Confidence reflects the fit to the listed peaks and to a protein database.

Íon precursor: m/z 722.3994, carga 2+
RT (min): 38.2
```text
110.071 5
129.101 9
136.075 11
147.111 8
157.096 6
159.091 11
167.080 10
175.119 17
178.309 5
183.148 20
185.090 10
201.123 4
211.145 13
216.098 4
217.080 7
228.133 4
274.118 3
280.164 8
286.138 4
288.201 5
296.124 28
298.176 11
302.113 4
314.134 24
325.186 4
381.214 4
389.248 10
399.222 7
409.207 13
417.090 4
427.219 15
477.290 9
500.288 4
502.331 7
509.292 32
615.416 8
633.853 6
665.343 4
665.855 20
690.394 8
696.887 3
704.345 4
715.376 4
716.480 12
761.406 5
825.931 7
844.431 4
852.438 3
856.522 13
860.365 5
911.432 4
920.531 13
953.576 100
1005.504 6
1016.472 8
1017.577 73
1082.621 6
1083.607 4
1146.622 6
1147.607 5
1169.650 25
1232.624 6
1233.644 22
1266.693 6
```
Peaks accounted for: 175.119 -> y1 +R; 288.201 -> y2 +I; 389.248 -> y3 +T; 502.331 -> y4 +L; 615.416 -> y5 +L; 716.480 -> y6 +T; 920.531 -> y8 +GM[Oxidation]; 1017.577 -> y9 +P; 509.292 -> y9^2; 1146.622 -> y10 +E; 1233.644 -> y11 +S; 665.855 -> y12^2 +P; 211.145 -> b2 +LP; 298.176 -> b3 +S; 427.219 -> b4 +E; 856.522 -> y8-CH4SO; 953.576 -> y9-CH4SO; 477.290 -> y9-CH4SO^2; 500.288 -> y9-H2O^2; 1082.621 -> y10-CH4SO; 1169.650 -> y11-CH4SO; 633.853 -> y12-CH4SO^2; 280.164 -> b3-H2O; 409.207 -> b4-H2O; 183.148 -> a2; 399.222 -> a4; 690.394 -> p-CH4SO^2; 157.096 -> PS-CO internal; 167.080 -> PS-H2O internal; 185.090 -> PS internal; 217.080 -> SE internal; 296.124 -> PSE-H2O internal; 314.134 -> PSE internal
Rank 1: LPSEPGM[Oxidation]TLLTIR
Probability: 99%
Chemical formula: C63H110N16O20S; Bonds covered: 11 of 12; Measured neutral mass: 1442.784 Da; Stretches of unproven order: G6-M7

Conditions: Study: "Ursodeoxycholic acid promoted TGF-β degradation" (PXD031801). This one is from Mus musculus. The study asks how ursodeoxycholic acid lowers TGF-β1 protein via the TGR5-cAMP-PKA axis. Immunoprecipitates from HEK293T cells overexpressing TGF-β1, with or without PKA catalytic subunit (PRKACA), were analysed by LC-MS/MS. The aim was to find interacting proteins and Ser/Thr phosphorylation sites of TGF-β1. The peptides come from proteins digested with trypsin. Fragment spectra were generated by HCD and measured on Orbitrap Fusion Lumos.